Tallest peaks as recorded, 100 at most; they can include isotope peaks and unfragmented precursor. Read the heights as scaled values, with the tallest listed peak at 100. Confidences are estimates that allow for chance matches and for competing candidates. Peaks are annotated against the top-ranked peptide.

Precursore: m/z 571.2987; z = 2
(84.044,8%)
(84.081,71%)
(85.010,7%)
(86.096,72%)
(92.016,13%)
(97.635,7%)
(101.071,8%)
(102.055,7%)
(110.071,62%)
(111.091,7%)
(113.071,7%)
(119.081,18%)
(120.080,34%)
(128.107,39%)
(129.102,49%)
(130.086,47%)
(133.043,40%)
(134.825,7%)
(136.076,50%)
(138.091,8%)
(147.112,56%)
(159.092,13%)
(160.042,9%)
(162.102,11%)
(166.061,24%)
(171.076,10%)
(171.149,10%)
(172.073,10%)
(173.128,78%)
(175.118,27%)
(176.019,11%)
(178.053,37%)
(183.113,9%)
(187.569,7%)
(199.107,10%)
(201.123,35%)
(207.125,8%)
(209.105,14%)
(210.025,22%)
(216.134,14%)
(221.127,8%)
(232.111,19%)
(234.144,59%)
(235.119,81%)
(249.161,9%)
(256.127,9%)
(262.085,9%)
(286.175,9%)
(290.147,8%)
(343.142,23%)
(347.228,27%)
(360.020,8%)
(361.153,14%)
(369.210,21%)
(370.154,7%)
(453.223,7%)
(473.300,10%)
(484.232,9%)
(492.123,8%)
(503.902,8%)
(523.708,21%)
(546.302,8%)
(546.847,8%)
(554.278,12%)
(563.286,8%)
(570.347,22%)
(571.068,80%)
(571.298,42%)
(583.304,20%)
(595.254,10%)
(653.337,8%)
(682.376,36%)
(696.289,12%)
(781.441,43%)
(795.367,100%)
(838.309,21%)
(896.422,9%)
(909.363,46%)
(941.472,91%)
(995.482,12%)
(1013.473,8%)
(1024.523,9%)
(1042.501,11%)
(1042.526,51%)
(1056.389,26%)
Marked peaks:
y(1) 147.112
y(2) 234.144
y(3) 347.228
y(4) 484.232
y(5) 583.304
y(6) 682.376
y(7) 781.441
y(8) 941.472
y(9) 1042.526
b(2) 201.123
b(3) 361.153
b(7) 795.367
b(9) 995.482
y(1)-H2O 129.102
y(1)-NH3 130.086
y(2)-H2O 216.134
b(2)-H2O 183.113
b(3)-H2O 343.142
a(2) 173.128
p++ 571.298
int. TC(+57.02) 262.085
imm K-NH3 84.081
imm L/I 86.096
imm C(cam) 133.043
Proposed sequence: VTC(+57.02)VVVDISK + a sodium ion in place of a proton (+21.982 Da) (site open) (confidence 0.90)
Measured neutral mass: 1140.583 Da

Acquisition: Organism: Mus musculus. The sample: strain: C57BL/6J; material: testis; time: 8 weeks of age; extract: calmodulin immunoprecipitation eluate. Peptides were produced with trypsin as the protease. The data come from Q Exactive HF. The peak lists were processed by MaxQuant, which moves fragments of known charge to their 1+ m/z.